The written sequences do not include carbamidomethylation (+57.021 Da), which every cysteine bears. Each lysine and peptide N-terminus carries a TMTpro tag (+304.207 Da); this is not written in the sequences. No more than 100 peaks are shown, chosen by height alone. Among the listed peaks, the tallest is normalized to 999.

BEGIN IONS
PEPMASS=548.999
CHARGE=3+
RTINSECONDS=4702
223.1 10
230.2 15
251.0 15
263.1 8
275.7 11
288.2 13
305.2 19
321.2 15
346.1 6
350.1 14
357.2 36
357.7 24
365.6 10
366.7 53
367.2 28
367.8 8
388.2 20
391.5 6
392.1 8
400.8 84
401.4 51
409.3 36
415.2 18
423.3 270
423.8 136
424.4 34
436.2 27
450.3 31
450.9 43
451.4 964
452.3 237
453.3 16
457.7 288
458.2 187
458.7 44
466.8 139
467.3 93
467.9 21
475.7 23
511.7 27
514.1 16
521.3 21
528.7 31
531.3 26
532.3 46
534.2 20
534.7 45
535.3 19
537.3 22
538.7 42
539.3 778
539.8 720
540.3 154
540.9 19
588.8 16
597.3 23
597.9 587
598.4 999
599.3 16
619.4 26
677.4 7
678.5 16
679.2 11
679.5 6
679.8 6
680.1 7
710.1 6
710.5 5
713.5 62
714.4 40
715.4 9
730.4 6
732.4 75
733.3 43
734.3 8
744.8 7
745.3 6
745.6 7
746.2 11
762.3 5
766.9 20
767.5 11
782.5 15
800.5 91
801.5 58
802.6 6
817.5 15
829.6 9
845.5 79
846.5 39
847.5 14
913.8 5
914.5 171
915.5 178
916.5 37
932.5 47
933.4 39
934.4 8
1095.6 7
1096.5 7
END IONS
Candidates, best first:
1. ANELISYVK	confident, 99%
PTMs: only the fixed ones
Bond coverage: 5 of 8
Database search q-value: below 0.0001
Source protein: Helicase-like (KY5_6034, A0A291QHH6)
Protein positions: 527-535
Organism: Streptomyces formicae
Precursor neutral mass: 1643.975 Da
Labelled peaks:
451.4: y1
713.5: y3
357.2: y3++
800.5: y4
400.8: y4++
619.4: b3
732.4: b4
366.7: b4++
845.5: b5
423.3: b5++
932.5: b6
466.8: b6++
597.9: b8++
914.5: b6-H2O
539.3: b7-H2O++
457.7: b6-H2O++ or y5++
452.3: y1 M+1
733.3: b4 M+1
801.5: y4 M+1
846.5: b5 M+1

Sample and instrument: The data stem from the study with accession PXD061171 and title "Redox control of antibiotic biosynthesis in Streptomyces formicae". The sample is from Streptomyces formicae. Experimental condition: material: whole-cell biomass; medium: SFM agar; time: 5 days growth. Digestion enzyme: trypsin. The instrument was Orbitrap Eclipse, and the fragmentation method was CID. Low-resolution MS/MS; allow 0.5 m/z on fragment masses.